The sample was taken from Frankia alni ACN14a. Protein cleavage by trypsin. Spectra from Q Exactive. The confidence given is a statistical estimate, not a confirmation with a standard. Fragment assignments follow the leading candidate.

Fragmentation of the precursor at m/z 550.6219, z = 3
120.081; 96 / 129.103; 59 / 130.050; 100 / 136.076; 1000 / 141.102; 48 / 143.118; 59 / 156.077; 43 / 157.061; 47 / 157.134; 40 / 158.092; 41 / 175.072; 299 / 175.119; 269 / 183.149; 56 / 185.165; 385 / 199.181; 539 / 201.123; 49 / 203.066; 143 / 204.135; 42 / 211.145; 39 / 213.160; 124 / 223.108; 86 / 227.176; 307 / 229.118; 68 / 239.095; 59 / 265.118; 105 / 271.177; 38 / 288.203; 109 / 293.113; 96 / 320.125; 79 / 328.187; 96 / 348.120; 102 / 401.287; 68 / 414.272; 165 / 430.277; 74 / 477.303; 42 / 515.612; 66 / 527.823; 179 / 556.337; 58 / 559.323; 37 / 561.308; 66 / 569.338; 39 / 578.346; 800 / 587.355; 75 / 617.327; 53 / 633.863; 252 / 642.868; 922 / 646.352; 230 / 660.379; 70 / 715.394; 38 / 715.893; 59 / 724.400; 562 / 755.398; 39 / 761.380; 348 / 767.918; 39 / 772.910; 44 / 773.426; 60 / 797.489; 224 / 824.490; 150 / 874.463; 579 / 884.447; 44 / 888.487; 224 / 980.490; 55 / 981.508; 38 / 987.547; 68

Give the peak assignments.
175.119,y1 +R
288.203,y2 +L
401.287,y3 +L
587.355,y5 +GE
797.489,y7 +PL
477.303,y8 2+ +R
527.823,y9 2+ +T
578.346,y10 2+ +T
642.868,y11 2+ +E
724.400,y12 2+ +Y
767.918,y13 2+ +S
203.066,b2 +DS
158.092,y1-NH3
271.177,y2-NH3
569.338,y5-H2O
633.863,y11-H2O 2+
715.394,y12-H2O 2+
715.893,y12-NH3 2+
348.120,b3-H2O
175.072,a2
183.149,int PL-CO
199.181,int LL-CO
211.145,int PL
227.176,int LL
265.118,int YE-CO
293.113,int YE
136.076,immonium Y

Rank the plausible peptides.
* DSYETTRPLGELLR, probability 99%
Likely co-fragmented peptide: VIDLVM(ox)PIGK [z=2] - y2 204.135, b2 213.160, b3 328.187, y4 414.272, y5 561.308, y6 660.379, y8 888.487